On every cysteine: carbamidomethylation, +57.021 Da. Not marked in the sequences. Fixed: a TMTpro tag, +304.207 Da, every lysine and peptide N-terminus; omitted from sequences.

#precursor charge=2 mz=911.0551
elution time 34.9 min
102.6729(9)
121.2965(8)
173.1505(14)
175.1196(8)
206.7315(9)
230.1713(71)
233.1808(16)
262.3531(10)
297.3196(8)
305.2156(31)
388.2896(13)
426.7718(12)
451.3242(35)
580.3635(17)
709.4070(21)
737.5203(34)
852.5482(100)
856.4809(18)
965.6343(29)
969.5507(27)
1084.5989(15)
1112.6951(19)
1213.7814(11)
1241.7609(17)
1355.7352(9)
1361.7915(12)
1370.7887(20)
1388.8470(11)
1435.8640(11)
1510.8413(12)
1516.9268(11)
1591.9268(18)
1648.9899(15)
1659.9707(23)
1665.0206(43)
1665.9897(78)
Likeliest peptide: KDLFEEK
Confidence in the match: possible
Next best: KDIFEEK [possible]
The sequence fits with Ile and with Leu.
Measured neutral mass: 1820.096 Da
Fragment assignments for the leading candidate: {"305.2156": "whole tag", "451.3242": "y1", "580.3635": "y2", "709.4070": "y3", "737.5203": "b1", "852.5482": "b2", "856.4809": "y4", "965.6343": "b3", "969.5507": "y5", "1084.5989": "y6", "1112.6951": "b4", "1241.7609": "b5", "1370.7887": "b6"}

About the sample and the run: Sample source (organism): Mus musculus. The proteins were cleaved with trypsin. The data come from Orbitrap Fusion Lumos.